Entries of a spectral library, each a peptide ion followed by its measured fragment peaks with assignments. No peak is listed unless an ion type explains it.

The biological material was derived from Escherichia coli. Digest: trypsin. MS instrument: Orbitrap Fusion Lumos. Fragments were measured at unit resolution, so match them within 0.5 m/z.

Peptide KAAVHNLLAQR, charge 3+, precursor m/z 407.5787
136.09 34 b3++
158.07 22 y1-NH3
175.16 100 y1
183.10 30 b2-NH3
200.12 36 b2
254.13 55 b5++
286.15 33 y2-NH3
303.21 34 y2
311.31 48 b6++
353.17 26 b4-NH3
374.21 68 y3
487.26 76 y4
488.27 21 y4 M+1
600.33 48 y5
714.37 75 y6
715.35 35 y6 M+1
851.47 22 y7
Est. probability: 99%